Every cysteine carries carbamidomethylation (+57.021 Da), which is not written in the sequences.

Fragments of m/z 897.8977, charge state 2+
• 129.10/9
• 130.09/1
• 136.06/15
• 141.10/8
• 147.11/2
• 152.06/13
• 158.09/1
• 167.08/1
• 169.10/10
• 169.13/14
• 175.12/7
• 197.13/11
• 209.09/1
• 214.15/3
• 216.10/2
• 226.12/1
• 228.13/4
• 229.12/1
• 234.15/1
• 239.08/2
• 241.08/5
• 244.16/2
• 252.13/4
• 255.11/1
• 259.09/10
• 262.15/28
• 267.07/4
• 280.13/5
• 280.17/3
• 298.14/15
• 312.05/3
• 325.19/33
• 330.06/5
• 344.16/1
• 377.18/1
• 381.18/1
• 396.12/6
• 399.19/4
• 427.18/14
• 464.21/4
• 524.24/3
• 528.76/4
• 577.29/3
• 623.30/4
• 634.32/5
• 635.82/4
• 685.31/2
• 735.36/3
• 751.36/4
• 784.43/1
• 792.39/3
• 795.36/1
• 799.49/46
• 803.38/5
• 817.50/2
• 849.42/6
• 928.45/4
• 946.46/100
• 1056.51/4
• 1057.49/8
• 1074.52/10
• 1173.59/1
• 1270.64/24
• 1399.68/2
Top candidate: S[Phospho]VEEPVQPGGTGLSDSR
Assignment confidence: confident
Formula: C70H116N21O32P
Precursor error: -1.4 ppm
Bond coverage: 14 of 16
Source protein: Kinesin light chain (Klc2, Q91YS4)
Labelled peaks:
* 158.09 = y1-NH3
* 169.10 = b2-H3PO4
* 169.13 = int. PV-CO
* 175.12 = y1
* 197.13 = int. PV
* 216.10 = int. GGT
* 226.12 = int. QP
* 228.13 = int. VQ
* 229.12 = int. VE
* 239.08 = a2
* 241.08 = int. EE-H2O
* 259.09 = int. EE
* 262.15 = y2
* 267.07 = b2
* 298.14 = b3-H3PO4
* 325.19 = int. PVQ
* 377.18 = y3
* 396.12 = b3
* 427.18 = b4-H3PO4
* 464.21 = y4
* 524.24 = b5-H3PO4
* 528.76 = y11-H2O²⁺
* 577.29 = y5
* 623.30 = b6-H3PO4
* 634.32 = y6
* 635.82 = y13²⁺
* 735.36 = y7
* 751.36 = b7-H3PO4
* 792.39 = y8
* 928.45 = y10-H2O
* 946.46 = y10
* 1056.51 = y11-H2O
* 1057.49 = y11-NH3
* 1074.52 = y11
* 1173.59 = y12
* 1270.64 = y13
* 1399.68 = y14

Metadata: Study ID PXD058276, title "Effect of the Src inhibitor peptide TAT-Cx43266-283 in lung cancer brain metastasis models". The sample was sourced from Mus musculus. Sample details: extract: phosphopeptides (titanium dioxide enrichment). Proteins were proteolysed with trypsin. The mass spectrometer used for acquisition was Q Exactive.